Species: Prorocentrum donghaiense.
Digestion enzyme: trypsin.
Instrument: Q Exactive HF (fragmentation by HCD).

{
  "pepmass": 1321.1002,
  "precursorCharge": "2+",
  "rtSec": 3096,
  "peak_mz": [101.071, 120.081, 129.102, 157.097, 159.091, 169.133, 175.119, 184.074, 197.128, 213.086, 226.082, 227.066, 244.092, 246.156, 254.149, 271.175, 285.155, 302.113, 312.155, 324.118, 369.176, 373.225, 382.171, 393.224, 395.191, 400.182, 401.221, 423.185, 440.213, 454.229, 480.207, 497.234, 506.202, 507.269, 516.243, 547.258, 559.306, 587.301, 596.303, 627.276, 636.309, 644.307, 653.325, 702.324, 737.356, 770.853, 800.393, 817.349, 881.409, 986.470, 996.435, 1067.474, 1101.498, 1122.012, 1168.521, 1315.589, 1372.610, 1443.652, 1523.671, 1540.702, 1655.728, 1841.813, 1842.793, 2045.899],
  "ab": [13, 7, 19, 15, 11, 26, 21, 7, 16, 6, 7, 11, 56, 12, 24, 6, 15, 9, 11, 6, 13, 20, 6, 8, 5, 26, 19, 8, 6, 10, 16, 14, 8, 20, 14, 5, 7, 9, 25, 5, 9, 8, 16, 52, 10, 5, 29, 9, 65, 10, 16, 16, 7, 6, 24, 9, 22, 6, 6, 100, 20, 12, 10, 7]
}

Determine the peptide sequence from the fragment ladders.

The precursor m/z of 1321.1002 at charge 2+ translates to a neutral mass of 2640.186 Da.

In the y series, reading runs from the C-terminus and begins at water plus a proton (19.018):
y1 175.119: +156.101 = R
y2 246.156: +71.037 = A
y3 393.224: +147.068 = F
y4 507.269: +114.045 = N
y5 636.309: +129.040 = E
y6 737.356: +101.047 = T
y8 881.409: +144.053 = a gap that may be G + S (this step gives no order)
y9 996.435: +115.026 = D
y10 1067.474: +71.039 = A
y11 1168.521: +101.047 = T
y12 1315.589: +147.068 = F
y13 1372.610: +57.021 = G
y14 1443.652: +71.042 = A
y15 1540.702: +97.050 = P
y16 1655.728: +115.026 = D
y17 1841.813: +186.085 = W
y19 2045.899: +204.086 = a gap that may be F + G (this step gives no order)
Gap between the last y ion and the whole peptide (MH+): 595.29 = a stretch of undetermined residues

b ions: N-terminus first, starting mass one proton (1.007):
b? 157.097: +156.090 = a gap that may be R, or G + V (this step gives no order)
b? 285.155: +128.058 = Q
b? 400.182: +115.027 = D
b? 497.234: +97.052 = P
b? 596.303: +99.069 = V
b? 653.325: +57.022 = G
b? 800.393: +147.068 = F
b? 986.470: +186.077 = W
b? 1101.498: +115.028 = D

Sequence with mass gaps: (156.090 Da)QDPVGFWDPAGFTAD(144.053 Da)TENFAR.

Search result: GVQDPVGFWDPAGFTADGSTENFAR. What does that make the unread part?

GV weighs 156.090, for the gap of 156.090.
GS weighs 144.053, for the gap of 144.053.
Peptide mass: 2640.188 Da (calculated).

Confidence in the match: very strong, 99%
Fragment assignments: imm. Q (101.071), imm. F (120.081), a2 (129.102), b2 (157.097), imm. W (159.091), int. PV-CO (169.133), y1 (175.119), int. PV (197.128), int. DP (213.086), int. QD (244.092), y2 (246.156), int. PVG (254.149), b3 (285.155), int. WD (302.113), int. DPV (312.155), int. DPVG (369.176), b4-H2O (382.171), y3 (393.224), b4 (400.182), int. VQDP (440.213), b5-NH3 (480.207), b5 (497.234), int. GFWD (506.202), y4 (507.269), int. PVGFW (587.301), b6 (596.303), y5 (636.309), b7 (653.325), int. PVGFWD (702.324), y6 (737.356), y15^2+ (770.853), b8 (800.393), y8 (881.409), b9 (986.470), y9 (996.435), y10 (1067.474), b10 (1101.498), y11 (1168.521), y12 (1315.589), y13 (1372.610), y14 (1443.652), y15-NH3 (1523.671), y15 (1540.702), y16 (1655.728), y17 (1841.813), y19 (2045.899)